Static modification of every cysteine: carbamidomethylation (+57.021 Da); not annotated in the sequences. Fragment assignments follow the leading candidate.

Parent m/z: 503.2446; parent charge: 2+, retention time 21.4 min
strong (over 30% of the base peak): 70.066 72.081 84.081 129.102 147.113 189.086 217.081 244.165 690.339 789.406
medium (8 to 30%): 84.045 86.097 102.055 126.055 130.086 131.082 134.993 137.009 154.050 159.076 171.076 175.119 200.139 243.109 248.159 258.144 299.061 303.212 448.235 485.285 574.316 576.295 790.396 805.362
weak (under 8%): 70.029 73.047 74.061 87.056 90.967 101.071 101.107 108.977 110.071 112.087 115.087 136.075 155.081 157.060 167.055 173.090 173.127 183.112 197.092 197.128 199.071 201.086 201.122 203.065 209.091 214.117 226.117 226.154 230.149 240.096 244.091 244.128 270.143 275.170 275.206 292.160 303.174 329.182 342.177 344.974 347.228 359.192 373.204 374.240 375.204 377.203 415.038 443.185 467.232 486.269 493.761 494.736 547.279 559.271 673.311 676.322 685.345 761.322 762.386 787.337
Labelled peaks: y1 147.113, y2 248.159, y3 377.203, y4 448.235, y5 576.295, y6 690.339, y7 789.406, b2 217.081, y1-H2O 129.102, y1-NH3 130.086, y2-H2O 230.149, y3-H2O 359.192, y5-NH3 559.271, y6-NH3 673.311, b2-H2O 199.071, a2 189.086, precursor-NH3^2+ 494.736, int. VNQ 342.177, int. NQAE 443.185, imm. V 72.081, imm. T 74.061, imm. E-H2O 84.045, imm. K-NH3 84.081, imm. N 87.056, imm. Q 101.071, imm. K 101.107, imm. E 102.055
Peptide call: SEVNQAETK (99%)
PTMs: none
Matched intensity: 52%
Bond coverage: 7 of 8
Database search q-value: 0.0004
Order not fixed by the main ion series: S1-E2

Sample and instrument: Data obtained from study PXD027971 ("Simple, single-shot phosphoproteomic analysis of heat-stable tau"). Species in the dataset: Macaca mulatta and Rattus norvegicus. Conditions of this sample: material: dorsolateral prefrontal cortex; time: 19.5 years of age; age group: aged, low tau phosphorylation; extract: heat-stable fraction, total lysate (unenriched). The digesting enzyme was trypsin. Source instrument: Q Exactive.